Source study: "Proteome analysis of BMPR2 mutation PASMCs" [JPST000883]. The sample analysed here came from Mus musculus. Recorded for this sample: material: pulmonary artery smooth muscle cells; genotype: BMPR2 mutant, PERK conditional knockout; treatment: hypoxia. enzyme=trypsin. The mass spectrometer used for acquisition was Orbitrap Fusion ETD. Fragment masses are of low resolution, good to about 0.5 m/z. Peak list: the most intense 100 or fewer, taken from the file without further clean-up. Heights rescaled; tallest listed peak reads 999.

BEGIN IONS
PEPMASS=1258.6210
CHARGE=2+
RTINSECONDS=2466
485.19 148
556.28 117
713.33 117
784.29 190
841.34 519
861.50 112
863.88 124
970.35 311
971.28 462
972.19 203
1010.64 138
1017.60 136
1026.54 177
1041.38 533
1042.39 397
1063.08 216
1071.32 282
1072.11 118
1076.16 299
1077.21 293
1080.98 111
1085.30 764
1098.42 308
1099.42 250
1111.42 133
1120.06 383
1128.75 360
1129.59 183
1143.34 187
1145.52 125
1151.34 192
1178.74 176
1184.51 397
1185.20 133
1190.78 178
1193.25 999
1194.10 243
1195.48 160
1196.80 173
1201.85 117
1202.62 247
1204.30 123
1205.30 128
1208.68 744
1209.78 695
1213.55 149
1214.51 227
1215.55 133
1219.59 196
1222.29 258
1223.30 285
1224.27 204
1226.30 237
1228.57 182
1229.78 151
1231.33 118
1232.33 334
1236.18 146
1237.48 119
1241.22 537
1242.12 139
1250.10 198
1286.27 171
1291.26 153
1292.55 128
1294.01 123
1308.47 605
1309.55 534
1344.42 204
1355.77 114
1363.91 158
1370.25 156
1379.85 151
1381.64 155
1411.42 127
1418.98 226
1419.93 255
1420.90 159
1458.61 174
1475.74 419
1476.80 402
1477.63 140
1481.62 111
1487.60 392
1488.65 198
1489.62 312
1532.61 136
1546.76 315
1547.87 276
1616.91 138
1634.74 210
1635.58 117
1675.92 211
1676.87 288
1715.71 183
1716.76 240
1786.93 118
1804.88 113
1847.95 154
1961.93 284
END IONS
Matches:
1. SQTEEHEEAGPLPTKVNLAHSEI [very strong, 99%]
Share of listed intensity explained: 45%; Bonds covered: 16 of 22
Peak labels: 1193.25 -> b22(2+); 1085.30 -> b20(2+); 1208.68 -> y11; 1209.78 -> y11 iso1; 1308.47 -> b12; 1309.55 -> b12 iso1; 1041.38 -> b9; 841.34 -> b7; 1475.74 -> y14; 1476.80 -> y14 iso1; 1042.39 -> b9 iso1; 1128.75 -> b21(2+); 1546.76 -> y15; 1489.62 -> b14-NH3; 970.35 -> b8; 1098.42 -> b10; 1547.87 -> y15 iso1; 1099.42 -> b10 iso1; 1716.76 -> b16-NH3; 1675.92 -> y16; 1634.74 -> b15; 1151.34 -> y21(2+); 1715.71 -> b16-H2O; 1195.48 -> b11; 1847.95 -> b17; 485.19 -> y4; 1010.64 -> y9; 1786.93 -> y17-H2O; 1635.58 -> b15 iso1; 556.28 -> y5; 1804.88 -> y17